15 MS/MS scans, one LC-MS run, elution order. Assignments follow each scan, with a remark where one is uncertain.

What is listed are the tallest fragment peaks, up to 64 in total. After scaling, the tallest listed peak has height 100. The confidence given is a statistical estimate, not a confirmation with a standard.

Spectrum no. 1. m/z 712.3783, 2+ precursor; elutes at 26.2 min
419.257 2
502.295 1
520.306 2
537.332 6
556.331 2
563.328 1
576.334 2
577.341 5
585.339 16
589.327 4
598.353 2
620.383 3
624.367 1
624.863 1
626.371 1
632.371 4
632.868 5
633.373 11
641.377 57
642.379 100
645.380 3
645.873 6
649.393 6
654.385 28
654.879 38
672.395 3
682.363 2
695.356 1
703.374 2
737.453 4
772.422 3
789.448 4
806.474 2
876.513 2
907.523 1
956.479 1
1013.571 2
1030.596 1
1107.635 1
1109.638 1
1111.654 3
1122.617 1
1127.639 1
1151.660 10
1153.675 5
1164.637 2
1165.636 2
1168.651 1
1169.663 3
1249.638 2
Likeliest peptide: [+304.2071]-NTS[+79.9663]GLVHRR
Certainty: fairly confident, 85%
Order taken from the database: G4-V6, H7-R8
Annotated peaks:
ion	m/z
b8-H3PO4	1151.660
b3-H3PO4	589.327
y6	737.453
b2	520.306
b8-H3PO4^2+	576.334
b1	419.257
b8	1249.638
y7-H3PO4	806.474
precursor-H2O^2+	703.374
b2-H2O	502.295
y8-H3PO4	907.523
b6	956.479

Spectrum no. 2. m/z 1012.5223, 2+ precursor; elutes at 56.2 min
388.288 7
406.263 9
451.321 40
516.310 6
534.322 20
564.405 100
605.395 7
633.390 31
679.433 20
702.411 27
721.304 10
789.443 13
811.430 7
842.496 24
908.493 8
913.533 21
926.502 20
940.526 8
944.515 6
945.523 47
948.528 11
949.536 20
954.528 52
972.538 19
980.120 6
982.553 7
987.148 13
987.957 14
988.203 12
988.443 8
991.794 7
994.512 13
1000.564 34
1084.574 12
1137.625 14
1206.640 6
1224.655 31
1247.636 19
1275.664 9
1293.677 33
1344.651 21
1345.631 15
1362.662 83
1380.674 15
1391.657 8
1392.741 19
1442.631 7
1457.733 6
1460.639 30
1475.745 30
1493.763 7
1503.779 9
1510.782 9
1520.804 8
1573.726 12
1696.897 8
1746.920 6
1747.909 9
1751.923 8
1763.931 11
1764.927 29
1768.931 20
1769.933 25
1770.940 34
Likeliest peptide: [+304.2071]-TQVS[+79.9663]SHSAYDLK[+304.2071]
Certainty: leaning, 80%
Alternative assignments: [+304.2071]-TQVSS[+79.9663]HSAYDLK[+304.2071], doubtful, 15%
The doubt is over which residue is modified.
Annotated peaks under the best match:
ion	m/z
y2	564.405
b10-H3PO4	1362.662
y1	451.321
y6	1000.564
y9-H3PO4	1293.677
y8	1224.655
b3	633.390
b10	1460.639
b11-H3PO4	1475.745
b4-H3PO4	702.411
y4	842.496
y5	913.533
b6-H3PO4	926.502
b2	534.322
y3	679.433
b9-H3PO4	1247.636
y10-H3PO4	1392.741
y7	1137.625
b5-H3PO4	789.443
b11	1573.726
b8-H3PO4	1084.574
b1	406.263
y9	1391.657
y11-H3PO4	1520.804
b10-H2O	1442.631
y6-H2O	982.553
a3	605.395
y8-H2O	1206.640
b2-H2O	516.310

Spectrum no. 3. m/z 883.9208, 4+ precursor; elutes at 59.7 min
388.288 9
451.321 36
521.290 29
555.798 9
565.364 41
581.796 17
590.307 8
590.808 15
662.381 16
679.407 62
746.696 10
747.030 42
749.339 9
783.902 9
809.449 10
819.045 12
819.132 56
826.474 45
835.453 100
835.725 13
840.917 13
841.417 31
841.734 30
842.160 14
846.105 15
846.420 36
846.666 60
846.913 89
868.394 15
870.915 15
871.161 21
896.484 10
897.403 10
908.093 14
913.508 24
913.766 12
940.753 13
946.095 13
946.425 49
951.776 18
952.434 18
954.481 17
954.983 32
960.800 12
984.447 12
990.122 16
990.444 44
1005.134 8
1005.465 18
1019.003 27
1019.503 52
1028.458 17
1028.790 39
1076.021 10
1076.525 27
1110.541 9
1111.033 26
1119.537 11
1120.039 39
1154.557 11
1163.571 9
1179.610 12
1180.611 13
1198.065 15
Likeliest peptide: [+304.2071]-TDTHTNIHNINDNIENSSS[+79.9663]QSFNNK[+304.2071]
Certainty: tentative, 50%
Alternative assignments: [+304.2071]-TDTHTNIHNINDNIENSS[+79.9663]SQSFNNK[+304.2071], doubtful, 35%; [+304.2071]-TDTHTNIHNINDNIENS[+79.9663]SSQSFNNK[+304.2071], doubtful, 10%
The doubt is over which residue is modified.
Annotated peaks under the best match:
ion	m/z
y3	679.407
b15^2+ iso1	1019.503
y4	826.474
y2	565.364
y1	451.321
b14^2+ iso1	954.983
b2	521.290
b15^2+	1019.003
b17-NH3^2+	1111.033
y5	913.508
b14^2+	954.481
y3-NH3	662.381
b12^2+	840.917
y14^2+	984.447
b17^2+	1119.537
b17^3+	746.696
b16^2+	1076.021
y4-NH3	809.449
y5-NH3	896.484
b17-H2O^2+	1110.541
y7-H3PO4^2+	555.798

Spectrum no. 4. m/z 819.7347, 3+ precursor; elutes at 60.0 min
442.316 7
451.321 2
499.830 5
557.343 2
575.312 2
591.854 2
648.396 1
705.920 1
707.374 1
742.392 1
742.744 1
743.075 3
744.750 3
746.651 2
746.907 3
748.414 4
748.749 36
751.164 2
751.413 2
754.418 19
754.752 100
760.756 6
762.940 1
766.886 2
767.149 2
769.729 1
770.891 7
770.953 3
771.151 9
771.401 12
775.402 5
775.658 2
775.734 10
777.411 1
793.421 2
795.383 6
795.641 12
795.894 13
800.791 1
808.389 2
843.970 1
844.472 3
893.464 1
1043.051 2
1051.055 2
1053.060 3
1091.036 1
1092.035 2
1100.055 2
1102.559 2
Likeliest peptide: [+304.2071]-NSS[+79.9663]YNNLS[+79.9663]DDK[+304.2071]K[+304.2071]
Certainty: tentative, 50%
Alternative assignments: [+304.2071]-NS[+79.9663]SYNNLS[+79.9663]DDK[+304.2071]K[+304.2071], doubtful, 35%
The doubt is over which residue is modified.
Annotated peaks under the best match:
ion	m/z
y2^2+	442.316
y3^2+	499.830
y9-H3PO4^2+ iso1	844.472
y1	451.321
b3-H3PO4	575.312
y4^2+	557.343
y5-H3PO4^2+	591.854
y9-H3PO4^2+	843.970
y6-H3PO4^2+	648.396

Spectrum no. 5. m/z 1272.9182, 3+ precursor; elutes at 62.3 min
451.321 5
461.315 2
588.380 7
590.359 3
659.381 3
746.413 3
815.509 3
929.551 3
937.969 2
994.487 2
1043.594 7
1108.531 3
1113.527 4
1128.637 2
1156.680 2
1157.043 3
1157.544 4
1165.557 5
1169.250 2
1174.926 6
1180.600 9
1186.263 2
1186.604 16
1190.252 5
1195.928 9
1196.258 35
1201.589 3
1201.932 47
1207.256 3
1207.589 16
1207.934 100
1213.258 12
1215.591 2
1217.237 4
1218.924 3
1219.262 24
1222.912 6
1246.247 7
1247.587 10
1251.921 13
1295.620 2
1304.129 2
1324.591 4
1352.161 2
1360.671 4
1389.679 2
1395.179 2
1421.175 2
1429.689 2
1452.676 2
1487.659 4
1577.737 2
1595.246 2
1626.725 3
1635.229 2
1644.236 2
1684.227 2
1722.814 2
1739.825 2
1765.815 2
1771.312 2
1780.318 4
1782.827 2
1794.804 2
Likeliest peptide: [+304.2071]-RES[+79.9663]SS[+79.9663]SLLYNNNNNNNM[+15.9949]NNINNNIHK[+304.2071]
Certainty: doubtful, 25%
Alternative assignments: [+304.2071]-RES[+79.9663]SSS[+79.9663]LLYNNNNNNNM[+15.9949]NNINNNIHK[+304.2071], doubtful, 20%; [+304.2071]-RESS[+79.9663]S[+79.9663]SLLYNNNNNNNM[+15.9949]NNINNNIHK[+304.2071], doubtful, 15%; [+304.2071]-RESS[+79.9663]SS[+79.9663]LLYNNNNNNNM[+15.9949]NNINNNIHK[+304.2071], doubtful, 15%
The doubt is over which residue is modified.
Annotated peaks under the best match:
ion	m/z
y2	588.380
y6	1043.594
y1	451.321
y17^2+	1165.557
y17-NH3^2+ iso1	1157.544
b9	1487.659
b7-H3PO4	1113.527
b8	1324.591
y5	929.551
b3-H3PO4	659.381
y16^2+	1108.531
b2	590.359
b4-H3PO4	746.413
y4	815.509
y17-NH3^2+	1157.043
b9-H3PO4	1389.679
y7	1156.680
y21-NH3^2+	1395.179
b1	461.315
y14^2+	994.487

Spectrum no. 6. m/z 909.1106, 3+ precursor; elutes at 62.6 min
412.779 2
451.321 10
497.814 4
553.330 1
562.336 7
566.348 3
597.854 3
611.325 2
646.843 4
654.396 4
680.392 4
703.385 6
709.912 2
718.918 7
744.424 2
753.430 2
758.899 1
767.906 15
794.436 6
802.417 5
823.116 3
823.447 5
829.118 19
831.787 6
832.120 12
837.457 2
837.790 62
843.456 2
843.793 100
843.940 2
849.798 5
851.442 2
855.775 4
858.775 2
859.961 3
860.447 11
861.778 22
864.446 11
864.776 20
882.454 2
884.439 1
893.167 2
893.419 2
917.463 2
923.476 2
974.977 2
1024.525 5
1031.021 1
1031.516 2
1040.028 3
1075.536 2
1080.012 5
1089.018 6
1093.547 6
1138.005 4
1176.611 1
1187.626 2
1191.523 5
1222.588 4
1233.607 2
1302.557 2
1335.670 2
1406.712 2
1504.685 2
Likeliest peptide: [+304.2071]-SK[+304.2071]TS[+79.9663]EALES[+79.9663]TENNDK[+304.2071]
Certainty: tentative, 45%
Alternative assignments: [+304.2071]-S[+79.9663]K[+304.2071]TSEALES[+79.9663]TENNDK[+304.2071], doubtful, 30%; [+304.2071]-SK[+304.2071]T[+79.9663]SEALES[+79.9663]TENNDK[+304.2071], doubtful, 20%
The doubt is over which residue is modified.
Annotated peaks under the best match:
ion	m/z
b8^2+	767.906
y1	451.321
b5-H3PO4^2+	562.336
b8-H3PO4^2+	718.918
y4	794.436
b7^2+	703.385
y7-H3PO4	1093.547
b14-H3PO4^2+	1089.018
y7	1191.523
y6	1024.525
b9-H3PO4^2+	802.417
b6^2+	646.843
b4-H3PO4^2+	497.814
y8-H3PO4	1222.588
y3	680.392
b7-H3PO4^2+	654.396
b14^2+	1138.005
b6-H3PO4^2+	597.854
y2	566.348
b5^2+	611.325
b10-NH3^2+	893.419
y5	923.476
y10	1504.685
y10-H3PO4	1406.712
y9-H3PO4	1335.670
b11-H3PO4^2+	917.463
y8-H2O	1302.557
b2^2+	412.779
b8-H2O^2+	758.899

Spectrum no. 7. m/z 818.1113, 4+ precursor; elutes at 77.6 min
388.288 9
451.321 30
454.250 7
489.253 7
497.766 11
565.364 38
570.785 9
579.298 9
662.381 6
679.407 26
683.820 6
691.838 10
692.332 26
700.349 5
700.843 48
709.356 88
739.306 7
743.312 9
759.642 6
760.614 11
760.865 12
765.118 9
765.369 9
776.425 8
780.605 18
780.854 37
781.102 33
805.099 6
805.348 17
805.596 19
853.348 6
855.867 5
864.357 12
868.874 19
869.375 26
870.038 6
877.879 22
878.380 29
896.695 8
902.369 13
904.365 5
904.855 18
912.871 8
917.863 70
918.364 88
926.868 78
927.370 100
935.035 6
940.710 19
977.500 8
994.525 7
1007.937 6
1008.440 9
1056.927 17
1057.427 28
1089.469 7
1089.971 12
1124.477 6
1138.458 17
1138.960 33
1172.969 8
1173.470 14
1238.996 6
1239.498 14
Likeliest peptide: [+304.2071]-NFHEFS[+79.9663]SHDS[+79.9663]TVPYYSNNNNK[+304.2071]
Certainty: doubtful, 30%
Alternative assignments: [+304.2071]-NFHEFSS[+79.9663]HDS[+79.9663]TVPYYSNNNNK[+304.2071], doubtful, 30%; [+304.2071]-NFHEFS[+79.9663]SHDST[+79.9663]VPYYSNNNNK[+304.2071], doubtful, 10%; [+304.2071]-NFHEFS[+79.9663]S[+79.9663]HDSTVPYYSNNNNK[+304.2071], doubtful, 10%
The doubt is over which residue is modified.
Annotated peaks under the best match:
ion	m/z
b12^2+ iso1	927.370
y9^2+	709.356
b12-H2O^2+ iso1	918.364
b12^2+	926.868
b12-H2O^2+	917.863
y9-NH3^2+	700.843
y2	565.364
b15^2+ iso1	1138.960
y1	451.321
b12-H3PO4^2+ iso1	878.380
b14^2+ iso1	1057.427
y3	679.407
b12-H3PO4^2+	877.879
b14^2+	1056.927
b15^2+	1138.458
b16-NH3^2+	1173.470
b17^2+ iso1	1239.498
b19^3+	902.369
b15-H3PO4^2+ iso1	1089.971
y6^2+	497.766
y7^2+	579.298
y7-NH3^2+	570.785
b14-H3PO4^2+ iso1	1008.440
b9^2+	743.312
y6-NH3	977.500
y4-NH3	776.425
b16-H2O^2+	1172.969
b15-H3PO4^2+	1089.469
y5^2+	454.250
y6-NH3^2+	489.253
y6	994.525
int PYYSNN	739.306
y3-NH3	662.381
b17^2+	1238.996
b14-H3PO4^2+	1007.937
y9-H2O^2+	700.349

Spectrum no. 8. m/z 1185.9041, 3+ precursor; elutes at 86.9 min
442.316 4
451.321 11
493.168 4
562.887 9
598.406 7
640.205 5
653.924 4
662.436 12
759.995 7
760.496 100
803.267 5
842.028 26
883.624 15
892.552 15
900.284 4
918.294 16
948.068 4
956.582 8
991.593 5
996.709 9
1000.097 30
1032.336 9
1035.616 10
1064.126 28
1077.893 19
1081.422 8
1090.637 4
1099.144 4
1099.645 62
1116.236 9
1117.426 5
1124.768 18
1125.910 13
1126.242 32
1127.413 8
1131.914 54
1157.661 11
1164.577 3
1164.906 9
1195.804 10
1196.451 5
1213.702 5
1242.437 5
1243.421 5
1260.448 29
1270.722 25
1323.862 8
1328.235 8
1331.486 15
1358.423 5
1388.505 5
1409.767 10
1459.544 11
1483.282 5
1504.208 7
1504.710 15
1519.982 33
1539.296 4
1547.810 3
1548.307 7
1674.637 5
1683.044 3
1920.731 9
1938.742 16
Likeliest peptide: [+42.0106]-S[+79.9663]DHEM[+15.9949]YDNIDAGASQTYPVQAGAIK[+304.2071]K[+304.2071]
Certainty: confident, 99%
Order taken from the database: I9-D10, P18-V19, G22-A23
Annotated peaks:
ion	m/z
y9^2+	760.496
y16^2+	1099.645
y9	1519.982
y13^2+	1000.097
b10-H3PO4	1260.448
y15^2+	1064.126
y10^2+	842.028
y19^2+	1270.722
y24^3+	1077.893
y5	1124.768
b7-H3PO4	918.294
b17-H3PO4	1938.742
y11^2+	892.552
b25-H3PO4^2+ iso1	1504.710
y2	883.624
b11-H3PO4	1331.486
y7^2+	662.436
y1	451.321
b13-H3PO4	1459.544
y21^2+	1409.767
y6	1195.804
y14^2+	1035.616
y5^2+	562.887
precursor-CH4SO^3+ iso1	1164.906
b8-H3PO4	1032.336
y25^3+	1116.236
y3	996.709
y20^2+	1328.235
y12^2+	956.582
y7	1323.862
y23^2+ iso1	1548.307
y6^2+	598.406
b25-H3PO4^2+	1504.208
b6-H3PO4	803.267
b5-H3PO4	640.205
y18^2+	1213.702
b10	1358.423
b15-H3PO4	1674.637
y22^2+	1483.282
b12-H3PO4	1388.505
y13-NH3^2+	991.593
b4-H3PO4	493.168
y12-NH3^2+	948.068
y16-H2O^2+	1090.637
y23-NH3^2+	1539.296
y2^2+	442.316
y7-NH3^2+	653.924
y23^2+	1547.810
precursor-CH4SO^3+	1164.577
y10	1683.044

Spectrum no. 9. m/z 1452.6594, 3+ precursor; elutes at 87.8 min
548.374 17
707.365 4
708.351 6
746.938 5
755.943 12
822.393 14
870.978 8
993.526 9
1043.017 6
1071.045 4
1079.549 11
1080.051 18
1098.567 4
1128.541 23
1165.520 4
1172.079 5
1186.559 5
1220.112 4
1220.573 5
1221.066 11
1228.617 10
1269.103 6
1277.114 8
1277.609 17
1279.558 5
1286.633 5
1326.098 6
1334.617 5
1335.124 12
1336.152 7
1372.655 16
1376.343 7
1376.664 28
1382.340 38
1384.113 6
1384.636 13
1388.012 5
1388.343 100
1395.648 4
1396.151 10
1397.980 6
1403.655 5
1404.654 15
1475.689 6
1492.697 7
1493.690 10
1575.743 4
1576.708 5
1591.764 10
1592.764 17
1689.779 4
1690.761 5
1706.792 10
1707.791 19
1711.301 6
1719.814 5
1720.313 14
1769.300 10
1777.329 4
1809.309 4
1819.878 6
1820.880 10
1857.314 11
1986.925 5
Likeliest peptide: [+304.2071]-NSSNNNNNNTIVDIS[+79.9663]DGDYTNDEEGT[+79.9663]NK[+304.2071]PK[+304.2071]
Certainty: tentative, 50%
Alternative assignments: [+304.2071]-NSSNNNNNNTIVDIS[+79.9663]DGDYT[+79.9663]NDEEGTNK[+304.2071]PK[+304.2071], doubtful, 35%
The doubt is over which residue is modified.
Annotated peaks under the best match:
ion	m/z
y14^2+	1128.541
y14-H3PO4^2+ iso1	1080.051
y17-H3PO4^2+ iso1	1277.609
y2	548.374
y18-H3PO4^2+ iso1	1335.124
y14-H3PO4^2+	1079.549
y16-H3PO4^2+ iso1	1221.066
y12-H3PO4^2+	993.526
y17-H3PO4^2+	1277.114
y17^2+	1326.098
y18-H3PO4^2+	1334.617
y8-H3PO4^2+	746.938
y16-H3PO4^2+	1220.573
b4	707.365

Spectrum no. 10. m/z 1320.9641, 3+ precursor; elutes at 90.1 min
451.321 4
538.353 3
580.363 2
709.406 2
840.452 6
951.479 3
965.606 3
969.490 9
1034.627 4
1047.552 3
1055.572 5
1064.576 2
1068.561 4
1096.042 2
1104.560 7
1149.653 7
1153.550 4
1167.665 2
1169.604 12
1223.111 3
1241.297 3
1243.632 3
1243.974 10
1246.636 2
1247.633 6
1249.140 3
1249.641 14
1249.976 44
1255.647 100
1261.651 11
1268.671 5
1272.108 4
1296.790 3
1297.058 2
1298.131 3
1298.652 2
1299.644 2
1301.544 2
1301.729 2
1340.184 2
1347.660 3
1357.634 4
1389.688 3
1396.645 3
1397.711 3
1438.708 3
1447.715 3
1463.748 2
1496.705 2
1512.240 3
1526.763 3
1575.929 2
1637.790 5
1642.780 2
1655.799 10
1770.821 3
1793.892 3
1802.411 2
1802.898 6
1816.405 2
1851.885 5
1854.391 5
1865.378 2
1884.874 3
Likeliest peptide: [+304.2071]-NK[+304.2071]NS[+79.9663]DK[+304.2071]S[+79.9663]ETNDEEEVTVEMEEK[+304.2071]
Certainty: leaning, 75%
Alternative assignments: [+304.2071]-NK[+304.2071]NS[+79.9663]DK[+304.2071]SET[+79.9663]NDEEEVTVEMEEK[+304.2071], doubtful, 20%
The doubt is over which residue is modified.
Annotated peaks under the best match:
ion	m/z
y7	1169.604
y11	1655.799
y5	969.490
b5-H3PO4	1149.653
b11-H3PO4^2+	1104.560
y4	840.452
b5	1247.633
y8	1268.671
y11-H2O	1637.790
y1	451.321
b11^2+	1153.550
b4-H3PO4	1034.627
y17^2+	1357.634
y6	1068.561
y13	1884.874
b15-H3PO4^2+	1347.660
b15^2+	1396.645
b17-H3PO4^2+	1447.715
b14-H3PO4^2+	1298.131
y12	1770.821
b18-H3PO4^2+	1512.240
b3	965.606
y10	1526.763
y9	1397.711
y5-H2O	951.479
y2	580.363
y3	709.406
b17^2+	1496.705
b10^2+	1096.042

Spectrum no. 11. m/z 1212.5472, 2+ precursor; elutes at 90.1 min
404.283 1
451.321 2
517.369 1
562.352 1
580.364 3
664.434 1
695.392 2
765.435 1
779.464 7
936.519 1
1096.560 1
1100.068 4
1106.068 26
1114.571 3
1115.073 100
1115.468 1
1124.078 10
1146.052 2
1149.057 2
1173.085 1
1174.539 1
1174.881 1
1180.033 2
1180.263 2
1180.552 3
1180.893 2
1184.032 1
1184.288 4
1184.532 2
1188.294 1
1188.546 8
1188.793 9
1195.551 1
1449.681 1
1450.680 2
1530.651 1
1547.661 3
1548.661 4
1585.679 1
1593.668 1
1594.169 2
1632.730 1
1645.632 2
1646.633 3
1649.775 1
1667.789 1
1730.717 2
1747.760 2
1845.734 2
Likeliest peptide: [+304.2071]-VLFDS[+79.9663]SS[+79.9663]EREDDEK[+304.2071]
Certainty: doubtful, 35%
Alternative assignments: [+304.2071]-VLFDS[+79.9663]S[+79.9663]SEREDDEK[+304.2071], doubtful, 35%; [+304.2071]-VLFDSS[+79.9663]S[+79.9663]EREDDEK[+304.2071], doubtful, 20%
The doubt is over which residue is modified.
Annotated peaks under the best match:
ion	m/z
b4	779.464
y10-H3PO4 iso1	1548.661
y2	580.364
y10 iso1	1646.633
y10-H3PO4	1547.661
y1	451.321
y3	695.392
y10	1645.632
b1	404.283
y2-H2O	562.352
b2	517.369
b3	664.434

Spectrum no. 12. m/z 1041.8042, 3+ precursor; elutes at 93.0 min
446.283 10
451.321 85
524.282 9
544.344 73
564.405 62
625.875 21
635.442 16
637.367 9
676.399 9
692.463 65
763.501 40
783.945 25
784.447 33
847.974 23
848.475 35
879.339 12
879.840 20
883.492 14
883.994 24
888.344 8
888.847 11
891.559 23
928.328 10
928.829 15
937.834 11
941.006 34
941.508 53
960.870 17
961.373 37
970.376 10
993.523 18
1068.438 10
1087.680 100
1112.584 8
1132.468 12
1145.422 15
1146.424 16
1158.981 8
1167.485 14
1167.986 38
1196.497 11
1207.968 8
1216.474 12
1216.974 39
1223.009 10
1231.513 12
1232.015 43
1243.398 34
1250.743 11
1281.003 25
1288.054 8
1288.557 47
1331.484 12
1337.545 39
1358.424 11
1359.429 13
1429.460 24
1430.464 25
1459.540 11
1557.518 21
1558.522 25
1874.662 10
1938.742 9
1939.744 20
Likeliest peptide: [+42.0106]-S[+79.9663]DHEM[+15.9949]YDNIDAGASQTYPVQAGAIK[+304.2071]
Certainty: confident, 99%
Order taken from the database: S1-I9, G12-A13, S14-Q15, P18-V19
Annotated peaks:
ion	m/z
y8	1087.680
y1	451.321
y8^2+	544.344
y4	692.463
y2	564.405
y16^2+ iso1	941.508
y5	763.501
y14^2+ iso1	848.475
b9	1243.398
y16^2+	941.006
y12^2+ iso1	784.447
y12^2+	783.945
b11 iso1	1430.464
b13 iso1	1558.522
b11	1429.460
y15^2+ iso1	883.994
y14^2+	847.974
y6	891.559
b13	1557.518
y9^2+	625.875
b9-H3PO4 iso1	1146.424
y3	635.442
b9-H3PO4	1145.422
b16-H2O^2+ iso1	928.829
y15^2+	883.492
b21-H3PO4^2+	1167.485
b10 iso1	1359.429
b23-H3PO4^2+	1231.513
b11-H3PO4	1331.484
b21^2+	1216.474
y9	1250.743
b13-H3PO4	1459.540
b10	1358.424
b16-H3PO4^2+ iso1	888.847
b16-H2O^2+	928.328
y6^2+	446.283
y10^2+	676.399
int PVQAGA	524.282
b17-H3PO4	1938.742
b24-H3PO4^2+	1288.054
b21-NH3^2+	1207.968
b16-H3PO4^2+	888.344

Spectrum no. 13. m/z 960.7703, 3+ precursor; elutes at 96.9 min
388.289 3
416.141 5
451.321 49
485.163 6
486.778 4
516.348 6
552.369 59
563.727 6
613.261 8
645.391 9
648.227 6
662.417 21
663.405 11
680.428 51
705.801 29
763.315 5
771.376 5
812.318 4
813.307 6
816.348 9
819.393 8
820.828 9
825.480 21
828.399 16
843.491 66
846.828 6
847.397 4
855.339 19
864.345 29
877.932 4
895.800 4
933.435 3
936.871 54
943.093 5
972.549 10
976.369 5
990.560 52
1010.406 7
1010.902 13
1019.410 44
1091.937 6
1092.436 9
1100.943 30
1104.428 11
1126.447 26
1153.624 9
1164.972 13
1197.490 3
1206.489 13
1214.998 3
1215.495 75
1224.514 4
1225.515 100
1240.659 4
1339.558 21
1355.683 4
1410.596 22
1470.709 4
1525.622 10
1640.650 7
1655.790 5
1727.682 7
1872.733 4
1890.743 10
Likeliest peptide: [+304.2071]-STNEM[+15.9949]Y[+79.9663]VNADDSYFYQTK[+304.2071]
Certainty: confident, 98%
Order taken from the database: S1-Y6
Annotated peaks:
ion	m/z
b7	1225.515
y4	843.491
y2	552.369
y5	990.560
y3	680.428
y1	451.321
b6	1126.447
b9	1410.596
b8	1339.558
y4-H2O	825.480
y3-H2O	662.417
y11^2+	828.399
y3-NH3	663.405
y5-H2O	972.549
b13	1890.743
b10	1525.622
y6	1153.624
y11-H2O^2+	819.393
b11	1640.650
b12	1727.682
y10^2+	771.376
int NADD	416.141
y11	1655.790
y7	1240.659
b13-H2O	1872.733
y9	1470.709
y12^2+	877.932
y5-H2O^2+	486.778
y8	1355.683

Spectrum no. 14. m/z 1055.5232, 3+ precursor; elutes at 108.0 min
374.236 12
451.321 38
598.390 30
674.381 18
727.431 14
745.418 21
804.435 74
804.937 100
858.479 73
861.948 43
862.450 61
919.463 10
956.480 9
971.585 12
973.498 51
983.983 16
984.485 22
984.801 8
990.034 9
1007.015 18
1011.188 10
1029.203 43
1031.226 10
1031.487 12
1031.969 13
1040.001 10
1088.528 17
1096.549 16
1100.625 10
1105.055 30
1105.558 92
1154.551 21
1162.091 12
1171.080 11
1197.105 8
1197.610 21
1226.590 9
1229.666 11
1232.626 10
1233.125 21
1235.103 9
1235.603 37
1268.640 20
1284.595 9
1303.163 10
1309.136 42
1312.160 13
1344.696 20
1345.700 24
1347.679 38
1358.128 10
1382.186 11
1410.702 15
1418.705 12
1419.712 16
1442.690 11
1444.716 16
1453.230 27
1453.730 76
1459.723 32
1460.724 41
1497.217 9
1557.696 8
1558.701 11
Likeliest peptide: [+304.2071]-S[+79.9663]ASAAAILEEDDSK[+304.2071]DDMEFK[+304.2071]
Certainty: tentative, 60%
Alternative assignments: [+304.2071]-SAS[+79.9663]AAAILEEDDSK[+304.2071]DDMEFK[+304.2071], doubtful, 35%
The doubt is over which residue is modified.
Annotated peaks under the best match:
ion	m/z
y8^2+ iso1	804.937
y8^2+	804.435
y4	858.479
y9^2+ iso1	862.450
y5	973.498
y9^2+	861.948
b12-H3PO4 iso1	1460.724
y1	451.321
b12-H3PO4	1459.723
y13^2+	1105.055
y2	598.390
b11-H3PO4 iso1	1345.700
y11^2+ iso1	984.485
b6-H3PO4	745.418
y16^2+ iso1	1233.125
y15^2+ iso1	1197.610
b11-H3PO4	1344.696
b5-H3PO4	674.381
y6	1088.528
y11^2+	983.983
y3	727.431
b8-H3PO4	971.585
b12 iso1	1558.701
b10-H3PO4	1229.666
y10^2+	919.463
b9-H3PO4	1100.625
y16^2+	1232.626
y12-NH3^2+	1040.001
b18-H3PO4^2+	1235.103
b14-H3PO4^2+	990.034
b7	956.480
b12	1557.696
y15^2+	1197.105

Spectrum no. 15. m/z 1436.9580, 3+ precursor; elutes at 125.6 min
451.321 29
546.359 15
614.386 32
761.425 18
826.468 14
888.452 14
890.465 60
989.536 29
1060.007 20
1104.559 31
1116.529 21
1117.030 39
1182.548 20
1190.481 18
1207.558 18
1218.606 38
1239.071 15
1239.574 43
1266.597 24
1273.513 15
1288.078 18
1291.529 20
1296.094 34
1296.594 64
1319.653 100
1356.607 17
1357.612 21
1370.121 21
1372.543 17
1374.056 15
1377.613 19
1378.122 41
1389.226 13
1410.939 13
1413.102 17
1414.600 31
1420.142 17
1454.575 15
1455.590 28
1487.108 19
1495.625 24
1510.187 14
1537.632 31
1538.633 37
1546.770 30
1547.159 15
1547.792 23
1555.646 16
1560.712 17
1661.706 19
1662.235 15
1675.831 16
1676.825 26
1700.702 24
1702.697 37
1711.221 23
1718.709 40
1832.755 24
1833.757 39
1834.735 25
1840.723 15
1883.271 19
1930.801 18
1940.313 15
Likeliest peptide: [+304.2071]-QIC[+57.0215]S[+79.9663]DSDTYTYNNMNNNDVENITNDVEM[+15.9949]YK[+304.2071]
Certainty: tentative, 60%
Alternative assignments: [+304.2071]-QIC[+57.0215]SDS[+79.9663]DTYTYNNMNNNDVENITNDVEM[+15.9949]YK[+304.2071], tentative, 40%
The doubt is over which residue is modified.
Annotated peaks under the best match:
ion	m/z
y8	1319.653
y19^2+ iso1	1296.594
y4	890.465
y18^2+ iso1	1239.574
y20^2+ iso1	1378.122
b11	1718.709
b12 iso1	1833.757
y16^2+ iso1	1117.030
y7	1218.606
b10-NH3	1538.633
y19^2+	1296.094
y2	614.386
b10-H2O	1537.632
y6	1104.559
y10	1546.770
y1	451.321
y5	989.536
y11 iso1	1676.825
b12	1832.755
b11-H2O	1700.702
y16^2+	1116.529
b9-H3PO4 iso1	1357.612
b8	1291.529
y20^2+	1377.613
y3	761.425
b7	1190.481
b9-H3PO4	1356.607
y11	1675.831
b10	1555.646
b8-H2O	1273.513
b2	546.359
y18^2+	1239.071
b9	1454.575
y4-CH4SO	826.468

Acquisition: The sample analysed here came from Plasmodium falciparum 3D7. Experimental condition: strain: 3D7; material: schizonts; treatment: compound 2 for 2 h then washout for 15 min; extract: phosphopeptides (SMOAC TiO2 and Fe-NTA), high pH reversed-phase fraction; tmt mix: PKG-GFP control, pkg T695A and pkg T695E lines (rapamycin treated), 3 biological x 2 technical replicates; fraction: 4. Digestion enzyme: trypsin. The mass spectrometer used was Orbitrap Eclipse, with CID as the fragmentation method.